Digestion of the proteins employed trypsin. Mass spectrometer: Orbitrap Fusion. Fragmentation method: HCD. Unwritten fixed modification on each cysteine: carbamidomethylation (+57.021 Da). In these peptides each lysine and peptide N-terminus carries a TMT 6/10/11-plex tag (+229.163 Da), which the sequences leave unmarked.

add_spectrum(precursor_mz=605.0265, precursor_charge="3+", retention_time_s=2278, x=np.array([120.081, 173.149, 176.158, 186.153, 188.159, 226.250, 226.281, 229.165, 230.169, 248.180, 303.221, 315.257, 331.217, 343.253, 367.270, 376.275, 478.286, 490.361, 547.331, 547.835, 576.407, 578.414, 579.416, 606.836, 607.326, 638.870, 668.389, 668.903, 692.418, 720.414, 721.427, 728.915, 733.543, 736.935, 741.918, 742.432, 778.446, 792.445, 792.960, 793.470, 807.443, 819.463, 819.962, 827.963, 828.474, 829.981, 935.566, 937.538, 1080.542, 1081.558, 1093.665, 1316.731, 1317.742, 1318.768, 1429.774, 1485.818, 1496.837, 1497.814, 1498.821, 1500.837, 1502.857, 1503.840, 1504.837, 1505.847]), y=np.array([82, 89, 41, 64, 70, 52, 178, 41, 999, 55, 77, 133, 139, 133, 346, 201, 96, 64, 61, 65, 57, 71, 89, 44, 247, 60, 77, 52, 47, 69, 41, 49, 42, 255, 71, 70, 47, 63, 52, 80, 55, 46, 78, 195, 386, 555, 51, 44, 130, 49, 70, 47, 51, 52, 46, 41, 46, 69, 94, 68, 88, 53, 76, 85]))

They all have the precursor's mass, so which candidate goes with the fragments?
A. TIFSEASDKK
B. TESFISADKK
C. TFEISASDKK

The answer is C, TFEISASDKK.

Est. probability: 0.99
Peak assignments: {"120.08": "imm(F)", "230.17": "intact tag", "303.22": "a1", "331.22": "b1", "367.27": "y2++", "376.28": "y1", "478.29": "b2", "547.33": "y6++", "547.84": "y6++ M+1", "607.33": "b3", "668.39": "y8++", "692.42": "a4", "720.41": "b4", "733.54": "y2", "741.92": "y9++", "807.44": "b5", "1080.54": "b8", "1093.67": "y6", "1318.77": "y8-NH3"}